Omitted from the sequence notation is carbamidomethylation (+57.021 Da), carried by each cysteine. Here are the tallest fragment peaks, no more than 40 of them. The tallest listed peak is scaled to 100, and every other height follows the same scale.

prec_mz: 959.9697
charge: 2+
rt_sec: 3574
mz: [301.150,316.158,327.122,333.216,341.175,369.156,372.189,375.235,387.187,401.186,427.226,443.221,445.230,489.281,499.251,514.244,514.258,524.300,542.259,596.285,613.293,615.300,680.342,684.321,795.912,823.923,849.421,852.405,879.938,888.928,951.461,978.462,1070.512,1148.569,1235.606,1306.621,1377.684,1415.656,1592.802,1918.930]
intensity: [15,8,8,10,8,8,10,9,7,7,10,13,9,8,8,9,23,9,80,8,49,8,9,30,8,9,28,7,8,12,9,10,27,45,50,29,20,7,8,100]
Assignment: AAN(+0.98)AGGVAASGLEMTQNSIR
Match confidence: 0.95
Lower-ranked matches: none found
Elemental formula: C77H131N25O30S
Bonds covered: 10 of 19
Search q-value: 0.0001
Observed mass: 1917.925 Da
Assigned peaks:
375.235	y3
489.281	y4
849.421	y7
978.462	y8
1148.569	y10
1235.606	y11
1306.621	y12
1377.684	y13
795.912	y16^2
888.928	y18^2
542.259	b7
613.293	b8
684.321	b9
1070.512	b13
680.342	y13-18^2
879.938	y18-18^2
514.258	a7
951.461	prec-17^2
1918.930	prec
387.187	SGLE internal
443.221	QNSI internal

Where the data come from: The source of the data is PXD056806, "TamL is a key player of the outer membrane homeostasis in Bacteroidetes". The analysed material came from Flavobacterium johnsoniae. The sample: medium: CYE medium. The protease here was trypsin. The instrument in this experiment was timsTOF Pro.